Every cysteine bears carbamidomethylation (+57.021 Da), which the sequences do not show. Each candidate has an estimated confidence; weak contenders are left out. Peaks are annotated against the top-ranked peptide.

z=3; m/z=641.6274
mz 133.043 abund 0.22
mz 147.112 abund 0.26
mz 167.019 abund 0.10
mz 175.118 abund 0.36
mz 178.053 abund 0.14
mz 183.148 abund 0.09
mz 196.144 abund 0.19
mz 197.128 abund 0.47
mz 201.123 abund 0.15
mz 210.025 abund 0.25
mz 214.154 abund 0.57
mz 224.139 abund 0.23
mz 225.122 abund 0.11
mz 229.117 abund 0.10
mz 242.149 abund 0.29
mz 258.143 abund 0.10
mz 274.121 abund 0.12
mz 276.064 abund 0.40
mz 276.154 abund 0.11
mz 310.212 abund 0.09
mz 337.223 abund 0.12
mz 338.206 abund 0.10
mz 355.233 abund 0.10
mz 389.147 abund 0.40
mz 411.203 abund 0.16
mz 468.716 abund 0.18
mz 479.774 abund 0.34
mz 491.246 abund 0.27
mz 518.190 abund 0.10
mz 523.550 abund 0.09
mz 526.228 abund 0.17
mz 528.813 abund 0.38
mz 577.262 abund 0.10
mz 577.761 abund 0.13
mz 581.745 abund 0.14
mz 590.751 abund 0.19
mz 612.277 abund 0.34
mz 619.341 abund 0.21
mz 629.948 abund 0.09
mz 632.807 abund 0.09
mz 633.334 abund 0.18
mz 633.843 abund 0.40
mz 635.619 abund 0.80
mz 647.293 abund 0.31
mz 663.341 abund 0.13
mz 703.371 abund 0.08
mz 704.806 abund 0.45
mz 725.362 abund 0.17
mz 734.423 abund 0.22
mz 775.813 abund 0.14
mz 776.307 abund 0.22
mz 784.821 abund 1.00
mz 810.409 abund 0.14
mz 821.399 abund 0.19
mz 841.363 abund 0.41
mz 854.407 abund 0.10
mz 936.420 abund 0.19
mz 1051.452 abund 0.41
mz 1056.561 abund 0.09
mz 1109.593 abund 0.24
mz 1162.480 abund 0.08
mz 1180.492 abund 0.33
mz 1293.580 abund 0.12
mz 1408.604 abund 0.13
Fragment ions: Imm-C(cam) at 133.043, y1 at 147.112, internal DL-CO at 201.123, a2 at 214.154, b2-H2O at 224.139, b2-NH3 at 225.122, internal DL at 229.117, b2 at 242.149, y2-H2O at 258.143, internal IC at 274.121, internal CD at 276.064, y2 at 276.154, b3-H2O at 337.223, b3-NH3 at 338.206, b3 at 355.233, internal ICD at 389.147, y7++ at 411.203, y8++ at 468.716, y4 at 491.246, internal CDLE at 518.190, y13+++ at 523.550, y9++ at 526.228, y10-H2O++ at 581.745, y10++ at 590.751, b5-H2O at 612.277, y5 at 619.341, precursor-H2O+++ at 635.619, y11++ at 647.293, y12++ at 704.806, b6-H2O at 725.362, y13-H2O++ at 775.813, y13-NH3++ at 776.307, y13++ at 784.821, y7 at 821.399, y14++ at 841.363, b7-H2O at 854.407, y8 at 936.420, y9 at 1051.452, y10-H2O at 1162.480, y10 at 1180.492, y11 at 1293.580, y12 at 1408.604
Best hit: QLICDLEDDSDKSQEK
Certainty: 0.99
Also possible: none
Elemental formula: C77H127N21O34S | Theoretical neutral mass: 1921.8575 Da | Precursor mass error: +1.5 ppm | Share of listed intensity explained: 70% | Cleavages seen: 12 of 15 | Source protein: MAX gene-associated protein (Mga, A2AWL7) | Species: Mus musculus | Neutral mass: 1921.860 Da | Order not shown by the fragments: Q1-L2, S10-D11, S13-Q14

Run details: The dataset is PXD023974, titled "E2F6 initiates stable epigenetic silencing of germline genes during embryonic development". Organism: Mus musculus. Experimental condition: strain: E14TG2a embryonic stem cells; material: nuclear extract; genotype: 3xHA-E2F6 expressing; treatment: anti-HA immunoprecipitation. Data were collected on Q Exactive Plus.